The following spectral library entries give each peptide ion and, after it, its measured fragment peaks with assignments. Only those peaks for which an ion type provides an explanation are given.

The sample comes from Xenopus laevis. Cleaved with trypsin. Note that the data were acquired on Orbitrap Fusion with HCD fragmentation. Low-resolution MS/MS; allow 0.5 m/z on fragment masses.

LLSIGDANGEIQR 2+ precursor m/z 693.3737
```text
175.08 (11.6) (y1+)
199.15 (49.4) (a2+)
227.13 (40.1) (b2+)
296.12 (33.9) (b3-H2O+)
303.09 (6.0) (y2+)
314.17 (26.7) (b3+)
409.17 (5.0) (b4-H2O+)
416.21 (10.1) (y3+)
528.14 (4.4) (y4-NH3+)
545.25 (3.3) (y4+)
602.21 (10.2) (y5+)
603.19 (4.0) (y5+ 13C)
716.23 (14.1) (y6+)
717.30 (7.6) (y6+ 13C)
770.30 (2.7) (y7-NH3+)
787.28 (29.9) (y7+)
788.24 (15.1) (y7+ 13C)
885.36 (3.7) (y8-NH3+)
902.31 (20.9) (y8+)
903.31 (10.7) (y8+ 13C)
959.32 (100.0) (y9+)
960.32 (62.7) (y9+ 13C)
1072.39 (19.6) (y10+)
1073.37 (15.4) (y10+ 13C)
1141.56 (3.2) (y11-H2O+)
1142.52 (3.6) (y11-NH3+)
1159.41 (57.3) (y11+)
1160.41 (49.9) (y11+ 13C)
1272.61 (3.4) (y12+)
1273.52 (2.9) (y12+ 13C)
```
Confidence in the match: confident, 99%